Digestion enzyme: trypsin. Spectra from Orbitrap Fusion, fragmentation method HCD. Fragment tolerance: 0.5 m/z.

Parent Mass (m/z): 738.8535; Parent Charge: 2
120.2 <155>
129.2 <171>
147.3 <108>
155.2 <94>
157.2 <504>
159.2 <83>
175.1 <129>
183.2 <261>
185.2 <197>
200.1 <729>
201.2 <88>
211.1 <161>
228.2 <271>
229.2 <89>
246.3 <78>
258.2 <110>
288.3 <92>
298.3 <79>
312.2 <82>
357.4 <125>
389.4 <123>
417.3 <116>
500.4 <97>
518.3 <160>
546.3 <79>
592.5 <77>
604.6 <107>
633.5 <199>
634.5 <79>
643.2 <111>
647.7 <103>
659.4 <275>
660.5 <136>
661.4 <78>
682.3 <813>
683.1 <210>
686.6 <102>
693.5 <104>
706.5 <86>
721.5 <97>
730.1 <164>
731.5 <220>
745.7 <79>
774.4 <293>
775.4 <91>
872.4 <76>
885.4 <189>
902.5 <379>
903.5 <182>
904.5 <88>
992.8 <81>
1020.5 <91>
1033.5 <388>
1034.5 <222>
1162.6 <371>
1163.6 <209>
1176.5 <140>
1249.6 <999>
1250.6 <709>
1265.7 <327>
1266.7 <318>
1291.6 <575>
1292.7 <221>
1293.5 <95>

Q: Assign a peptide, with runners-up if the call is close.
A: NLSEMQDLEEIR [confident]

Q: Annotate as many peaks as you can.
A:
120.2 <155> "unassigned"
129.2 <171> "unassigned"
147.3 <108> "unassigned"
155.2 <94> "unassigned"
157.2 <504> "y1-H2O+"
159.2 <83> "unassigned"
175.1 <129> "y1+"
183.2 <261> "unassigned"
185.2 <197> "unassigned"
200.1 <729> "a2+"
201.2 <88> "unassigned"
211.1 <161> "b2-NH3+"
228.2 <271> "b2+"
229.2 <89> "unassigned"
246.3 <78> "unassigned"
258.2 <110> "unassigned"
288.3 <92> "y2+"
298.3 <79> "b3-NH3+"
312.2 <82> "unassigned"
357.4 <125> "unassigned"
389.4 <123> "unassigned"
417.3 <116> "y3+"
500.4 <97> "unassigned"
518.3 <160> "unassigned"
546.3 <79> "y4+"
592.5 <77> "unassigned"
604.6 <107> "unassigned"
633.5 <199> "unassigned"
634.5 <79> "unassigned"
643.2 <111> "unassigned"
647.7 <103> "unassigned"
659.4 <275> "y5+"
660.5 <136> "y5+ isotope"
661.4 <78> "unassigned"
682.3 <813> "y11++"
683.1 <210> "unassigned"
686.6 <102> "unassigned"
693.5 <104> "unassigned"
706.5 <86> "unassigned"
721.5 <97> "unassigned"
730.1 <164> "prec-H2O++"
731.5 <220> "unassigned"
745.7 <79> "unassigned"
774.4 <293> "y6+"
775.4 <91> "y6+ isotope"
872.4 <76> "unassigned"
885.4 <189> "y7-NH3+"
902.5 <379> "y7+"
903.5 <182> "y7+ isotope"
904.5 <88> "unassigned"
992.8 <81> "unassigned"
1020.5 <91> "unassigned"
1033.5 <388> "y8+"
1034.5 <222> "y8+ isotope"
1162.6 <371> "y9+"
1163.6 <209> "y9+ isotope"
1176.5 <140> "unassigned"
1249.6 <999> "y10+"
1250.6 <709> "y10+ isotope"
1265.7 <327> "unassigned"
1266.7 <318> "unassigned"
1291.6 <575> "unassigned"
1292.7 <221> "unassigned"
1293.5 <95> "unassigned"